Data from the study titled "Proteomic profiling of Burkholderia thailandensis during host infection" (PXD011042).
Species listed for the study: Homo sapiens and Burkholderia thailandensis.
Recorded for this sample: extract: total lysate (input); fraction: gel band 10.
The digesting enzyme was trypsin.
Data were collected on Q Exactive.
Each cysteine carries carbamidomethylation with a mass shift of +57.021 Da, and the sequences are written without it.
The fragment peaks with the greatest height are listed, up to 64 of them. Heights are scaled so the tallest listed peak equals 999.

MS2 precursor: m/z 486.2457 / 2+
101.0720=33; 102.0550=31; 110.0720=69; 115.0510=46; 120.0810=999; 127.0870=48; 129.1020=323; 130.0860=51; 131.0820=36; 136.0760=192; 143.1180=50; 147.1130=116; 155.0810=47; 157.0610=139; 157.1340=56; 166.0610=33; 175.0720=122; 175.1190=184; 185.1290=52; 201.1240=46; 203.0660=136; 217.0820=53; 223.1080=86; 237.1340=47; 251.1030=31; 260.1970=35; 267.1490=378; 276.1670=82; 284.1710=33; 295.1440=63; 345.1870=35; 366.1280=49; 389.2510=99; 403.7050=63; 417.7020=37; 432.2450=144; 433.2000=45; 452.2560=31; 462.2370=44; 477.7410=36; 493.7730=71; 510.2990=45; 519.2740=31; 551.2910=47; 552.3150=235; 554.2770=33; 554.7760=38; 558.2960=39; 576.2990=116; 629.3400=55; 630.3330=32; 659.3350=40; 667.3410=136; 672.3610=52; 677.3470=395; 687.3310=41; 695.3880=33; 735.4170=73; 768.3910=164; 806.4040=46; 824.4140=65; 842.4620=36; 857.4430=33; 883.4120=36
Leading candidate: FFTGSPSTK, 99%
Mods: none | Elemental formula: C45H66N10O14 | Calculated mass: 970.4760 Da | Error: +0.9 ppm | Intensity explained: 46% | Backbone bonds with an ion: 6 of 8 | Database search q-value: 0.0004 | Protein: DUF3185 domain-containing protein (C7S16_3389, A0AAW9CYI7) | Location: 34-42 | Species: Burkholderia thailandensis | Precursor neutral mass: 970.477 Da
Peaks accounted for:
101.0720=33 = n/a; 102.0550=31 = n/a; 110.0720=69 = n/a; 115.0510=46 = n/a; 120.0810=999 = imm. F; 127.0870=48 = n/a; 129.1020=323 = y1-H2O; 130.0860=51 = y1-NH3; 131.0820=36 = n/a; 136.0760=192 = n/a; 143.1180=50 = n/a; 147.1130=116 = y1; 155.0810=47 = n/a; 157.0610=139 = n/a; 157.1340=56 = n/a; 166.0610=33 = n/a; 175.0720=122 = n/a; 175.1190=184 = n/a; 185.1290=52 = n/a; 201.1240=46 = n/a; 203.0660=136 = n/a; 217.0820=53 = n/a; 223.1080=86 = n/a; 237.1340=47 = n/a; 251.1030=31 = n/a; 260.1970=35 = n/a; 267.1490=378 = a2; 276.1670=82 = n/a; 284.1710=33 = n/a; 295.1440=63 = b2; 345.1870=35 = n/a; 366.1280=49 = n/a; 389.2510=99 = n/a; 403.7050=63 = y8-H2O++; 417.7020=37 = n/a; 432.2450=144 = y4; 433.2000=45 = n/a; 452.2560=31 = n/a; 462.2370=44 = n/a; 477.7410=36 = n/a; 493.7730=71 = n/a; 510.2990=45 = n/a; 519.2740=31 = y5; 551.2910=47 = n/a; 552.3150=235 = n/a; 554.2770=33 = n/a; 554.7760=38 = n/a; 558.2960=39 = n/a; 576.2990=116 = y6; 629.3400=55 = n/a; 630.3330=32 = n/a; 659.3350=40 = y7-H2O; 667.3410=136 = n/a; 672.3610=52 = n/a; 677.3470=395 = y7; 687.3310=41 = n/a; 695.3880=33 = n/a; 735.4170=73 = n/a; 768.3910=164 = n/a; 806.4040=46 = y8-H2O; 824.4140=65 = y8; 842.4620=36 = n/a; 857.4430=33 = n/a; 883.4120=36 = n/a